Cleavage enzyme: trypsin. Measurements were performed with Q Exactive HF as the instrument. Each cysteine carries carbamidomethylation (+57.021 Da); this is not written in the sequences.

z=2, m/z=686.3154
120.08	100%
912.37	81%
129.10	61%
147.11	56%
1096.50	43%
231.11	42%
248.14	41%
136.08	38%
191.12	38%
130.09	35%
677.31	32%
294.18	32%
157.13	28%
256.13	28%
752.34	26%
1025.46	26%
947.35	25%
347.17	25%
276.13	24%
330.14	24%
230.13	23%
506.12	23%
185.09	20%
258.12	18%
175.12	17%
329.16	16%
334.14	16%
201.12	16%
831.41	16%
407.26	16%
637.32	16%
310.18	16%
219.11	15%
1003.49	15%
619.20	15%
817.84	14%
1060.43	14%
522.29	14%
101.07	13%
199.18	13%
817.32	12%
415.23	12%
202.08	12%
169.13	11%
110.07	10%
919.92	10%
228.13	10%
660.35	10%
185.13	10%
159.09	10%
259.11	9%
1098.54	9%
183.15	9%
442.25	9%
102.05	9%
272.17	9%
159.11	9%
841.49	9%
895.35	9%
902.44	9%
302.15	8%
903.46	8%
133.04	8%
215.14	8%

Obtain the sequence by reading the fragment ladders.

The precursor at m/z 686.3154 with charge 2+ has a neutral mass of 1370.616 Da.

From the C-terminus, the y series, with water plus one proton (19.018) as its origin:
y1 147.11: +128.09 = K
y2 294.18: +147.07 = F
y3 407.26: +113.08 = L/I
y4 522.29: +115.03 = D
y5 637.32: +115.03 = D
y6 752.34: +115.02 = D
y7 912.37: +160.03 = C(+57.02)
y8 1025.46: +113.09 = L/I
y9 1096.50: +71.04 = A
Remaining mass between the last y ion and MH+: 275.12 = tentatively F + Q, or K + M(+15.99), order unknown

b ions read from the N-terminal end; the starting point is a proton (1.007):
b2 276.13: +275.12 = tentatively F + Q, or K + M(+15.99), order unknown
b3 347.17: +71.04 = A

Combined: [gap 275.12]ALCDDDLFK. These steps give only the mass of each gap. I and L are not distinguished.

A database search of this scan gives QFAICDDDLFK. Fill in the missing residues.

QF weighs 275.127, for the gap of 275.12.
Whole peptide: calculated 1370.618 Da, measured 1370.616.

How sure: secure, 99%
Marked peaks: 147.11: y1, 294.18: y2, 407.26: y3, 522.29: y4, 637.32: y5, 752.34: y6, 912.37: y7, 1025.46: y8, 1096.50: y9, 276.13: b2, 347.17: b3, 129.10: y1-H2O, 130.09: y1-NH3, 895.35: y7-NH3, 258.12: b2-H2O, 259.11: b2-NH3, 329.16: b3-H2O, 330.14: b3-NH3, 442.25: b4-H2O, 947.35: b8-H2O, 1060.43: b9-H2O, 101.07: a1, 248.14: a2, 677.31: parent-H2O²⁺, 157.13: internal AI-CO, 185.13: internal AI, 191.12: internal FA-CO, 219.11: internal FA, 506.12: internal CDDD, 120.08: imm F, 133.04: imm C(cam)